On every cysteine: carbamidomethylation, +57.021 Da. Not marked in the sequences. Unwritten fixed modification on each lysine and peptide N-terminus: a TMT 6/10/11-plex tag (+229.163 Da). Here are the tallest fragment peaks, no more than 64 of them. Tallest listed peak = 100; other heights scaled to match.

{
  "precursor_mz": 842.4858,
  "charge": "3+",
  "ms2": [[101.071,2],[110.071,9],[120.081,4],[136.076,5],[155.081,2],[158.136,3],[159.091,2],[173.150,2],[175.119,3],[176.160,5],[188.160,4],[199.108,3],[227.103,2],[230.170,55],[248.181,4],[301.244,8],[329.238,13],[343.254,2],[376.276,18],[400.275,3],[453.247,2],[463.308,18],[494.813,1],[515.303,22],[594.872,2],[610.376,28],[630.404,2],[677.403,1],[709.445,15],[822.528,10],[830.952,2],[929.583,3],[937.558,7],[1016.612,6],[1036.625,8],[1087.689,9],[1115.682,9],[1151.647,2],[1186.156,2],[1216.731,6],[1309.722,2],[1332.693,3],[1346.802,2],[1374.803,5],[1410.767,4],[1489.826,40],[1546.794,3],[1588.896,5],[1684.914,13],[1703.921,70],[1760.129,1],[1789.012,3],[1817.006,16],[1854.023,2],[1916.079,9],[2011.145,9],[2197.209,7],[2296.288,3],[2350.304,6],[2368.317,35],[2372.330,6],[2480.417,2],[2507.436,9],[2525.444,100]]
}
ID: VADGKSVTGTDVDIVFSK 0.99
Elemental formula: C104[13C]12H192N23[15N]3O35; Error: -0.1 ppm; Intensity explained: 79%; Bond coverage: 15 of 17; Protein: Tubulin polymerization-promoting protein family member 3 (TPPP3, Q9BW30); Position in protein: 44-61; Species: Homo sapiens; Precursor neutral mass: 2524.436 Da; Residues whose order the peaks leave open: G4-K5, G9-T10
Marked peaks:
imm. F 120.081
tag ion 230.170
a1 301.244
b1 329.238
y1 376.276
b2 400.275
y2 463.308
b3 515.303
y3 610.376
y4 709.445
y5 822.528
b5 929.583
y6 937.558
b6 1016.612
y7 1036.625
a7 1087.689
b7 1115.682
y8 1151.647
b8 1216.731
y10 1309.722
a10 1346.802
b10 1374.803
y11 1410.767
b11 1489.826
b12 1588.896
b13 1703.921
a14 1789.012
b14 1817.006
b15 1916.079
y15 2011.145
y17 2197.209
p 2525.444

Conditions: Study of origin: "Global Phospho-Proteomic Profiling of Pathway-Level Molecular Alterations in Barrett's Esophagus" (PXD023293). The sample was taken from Homo sapiens. Recorded for this sample: material: esophageal biopsy; multiplexed: Barrett's esophagus, paired adjacent normal and non-Barrett's control biopsies. Digestion protease: trypsin. The measurements were made on Q Exactive HF-X. Fragment m/z values are singly charged equivalents where a charge could be assigned, and as recorded otherwise.